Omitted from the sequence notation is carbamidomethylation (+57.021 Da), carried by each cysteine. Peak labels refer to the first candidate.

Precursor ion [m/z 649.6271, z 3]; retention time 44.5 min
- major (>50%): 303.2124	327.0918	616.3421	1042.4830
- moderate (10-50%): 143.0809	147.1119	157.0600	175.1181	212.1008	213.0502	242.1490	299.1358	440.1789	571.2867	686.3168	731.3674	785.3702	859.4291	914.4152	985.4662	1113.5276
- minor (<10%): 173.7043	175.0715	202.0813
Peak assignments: y1 (147.1119) | y5 (571.2867) | y6 (686.3168) | y7 (785.3702) | y8 (914.4152) | y9 (985.4662) | y10 (1042.4830) | y11 (1113.5276) | b2 (143.0809) | b3-H2O (212.1008) | b4-H2O (299.1358) | internal SS-H2O (157.0600) | internal SS (175.0715) | internal SN (202.0813)
Ranking:
1) AASSSASSNAAGAEVDSHAEK (fairly high, 90%)
Modifications: none; Monoisotopic mass: 1945.8613 Da; Precursor error: -1.0 ppm; Share of listed intensity explained: 47%; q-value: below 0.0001; Neutral mass: 1945.859 Da

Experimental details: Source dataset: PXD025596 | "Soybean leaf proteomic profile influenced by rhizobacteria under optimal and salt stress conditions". This sample is of Glycine max origin. Soybean seeds were inoculated with the rhizobacteria Rhizobium sp. SL42, Hydrogenophaga sp. SL48, or both, with or without Bradyrhizobium japonicum, and grown under optimal or 150 mM NaCl conditions. Leaf proteomes were compared between inoculated and control plants to study growth promotion and salt stress responses. Sample details: material: leaf; setting: growth chamber, vermiculite; time: 28 days after planting. The proteins underwent trypsin digestion. Instrument = Q Exactive HF.